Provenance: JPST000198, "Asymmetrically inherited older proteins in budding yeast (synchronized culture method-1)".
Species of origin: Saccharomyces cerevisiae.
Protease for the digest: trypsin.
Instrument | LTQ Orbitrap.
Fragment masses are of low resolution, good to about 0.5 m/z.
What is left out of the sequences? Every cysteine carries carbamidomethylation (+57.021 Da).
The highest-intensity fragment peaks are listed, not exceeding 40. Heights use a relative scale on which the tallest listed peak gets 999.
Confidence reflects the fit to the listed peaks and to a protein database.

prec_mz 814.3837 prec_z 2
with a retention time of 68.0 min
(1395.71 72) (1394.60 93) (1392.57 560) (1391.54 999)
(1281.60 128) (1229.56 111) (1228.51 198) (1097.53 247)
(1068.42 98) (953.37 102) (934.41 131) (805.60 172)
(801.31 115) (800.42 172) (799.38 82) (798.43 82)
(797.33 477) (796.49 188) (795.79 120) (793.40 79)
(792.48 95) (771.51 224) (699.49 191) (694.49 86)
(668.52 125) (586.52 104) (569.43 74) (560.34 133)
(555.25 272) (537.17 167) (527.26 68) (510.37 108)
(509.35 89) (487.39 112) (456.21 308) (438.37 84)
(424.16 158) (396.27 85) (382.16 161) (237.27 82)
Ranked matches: {"HVYMYCVDNVLSK": 0.99}
PTMs: only the fixed ones
Formula: C72H110N18O21S2
Share of listed intensity explained: 47%
Cleavages seen: 8 of 12
Source protein: UDP-N-acetylglucosamine pyrophosphorylase (QRI1, P43123)
Measured neutral mass: 1626.753 Da
Explained peaks: 1391.54 is y11; 1392.57 is y11 M+1; 1097.53 is y9; 1228.51 is y10; 805.60 is prec-H2O++; 382.16 is b3-H2O; 560.34 is y5; 934.41 is y8; 1281.60 is b10; 1229.56 is y10 M+1; 953.37 is b7; 1068.42 is b8; 1394.60 is b11; 237.27 is b2; 1395.71 is b11 M+1